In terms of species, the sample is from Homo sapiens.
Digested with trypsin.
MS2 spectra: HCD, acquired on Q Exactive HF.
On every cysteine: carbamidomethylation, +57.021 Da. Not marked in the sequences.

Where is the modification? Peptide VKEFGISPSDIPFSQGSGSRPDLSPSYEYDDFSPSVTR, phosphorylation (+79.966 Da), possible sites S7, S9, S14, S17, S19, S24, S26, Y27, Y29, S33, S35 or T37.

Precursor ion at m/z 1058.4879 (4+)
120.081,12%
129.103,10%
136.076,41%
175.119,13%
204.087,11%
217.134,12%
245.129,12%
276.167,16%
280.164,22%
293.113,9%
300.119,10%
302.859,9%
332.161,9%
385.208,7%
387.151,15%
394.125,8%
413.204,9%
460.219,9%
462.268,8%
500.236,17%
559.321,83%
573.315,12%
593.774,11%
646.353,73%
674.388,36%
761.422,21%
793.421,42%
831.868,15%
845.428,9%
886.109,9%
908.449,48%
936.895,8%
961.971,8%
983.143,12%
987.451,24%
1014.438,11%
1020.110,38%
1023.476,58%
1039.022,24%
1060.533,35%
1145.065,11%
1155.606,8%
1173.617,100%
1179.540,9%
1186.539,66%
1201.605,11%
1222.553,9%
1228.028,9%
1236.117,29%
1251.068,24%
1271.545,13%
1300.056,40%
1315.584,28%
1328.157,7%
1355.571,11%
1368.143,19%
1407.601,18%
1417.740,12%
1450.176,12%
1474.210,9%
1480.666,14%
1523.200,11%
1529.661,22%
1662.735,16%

There is a fit between y14++ at 831.868 and y14+ at 1662.735 and S24, and none between y14++ at 831.868 and y14+ at 1662.735 and S26. Looking at y14++ at 831.868 and y14+ at 1662.735, the match is with S24, not with Y27. Ion(s) b20++ at 1039.022, b22++ at 1145.065 and b23++ at 1201.605: match for S24, no match for S19. The site is S24: VKEFGISPSDIPFSQGSGSRPDLS(ph)PSYEYDDFSPSVTR.

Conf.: 98%
Ions assigned: y1+ 175.119, y2+ 276.167, y4+ 462.268, y5+ 559.321, y5++ 280.164, y6+ 646.353, y7+ 793.421, y8+ 908.449, y9+ 1023.476, y10+ 1186.539, y10++ 593.774, y11+ 1315.584, y14+ 1662.735, y14++ 831.868, y21++ 1228.028, y22++ 1271.545, y23++ 1300.056, y25++ 1407.601, y27++ 1529.661, y27+++ 1020.110, b6+ 674.388, b7+ 761.422, b10+ 1060.533, b11+ 1173.617, b13+ 1417.740, b16++ 845.428, b20++ 1039.022, b22++ 1145.065, b23++ 1201.605, b28++ 1523.200, y22-H3PO4++ 1222.553, y23-H3PO4++ 1251.068, y24-NH3++ 1355.571, y27-H3PO4++ 1480.666, b11-H2O+ 1155.606, b24-H3PO4++ 1236.117, b26-H3PO4++ 1328.157, b26-H2O++ 1368.143, b27-NH3++ 1450.176, b28-H3PO4++ 1474.210, int. PF-CO 217.134, int. PF 245.129, int. YE 293.113, int. PSD 300.119, int. PFS 332.161, int. ISPS 385.208, int. SPSD 387.151, int. YDD 394.125, int. PSDI 413.204, int. PFSQ 460.219, Imm-F 120.081, Imm-Y 136.076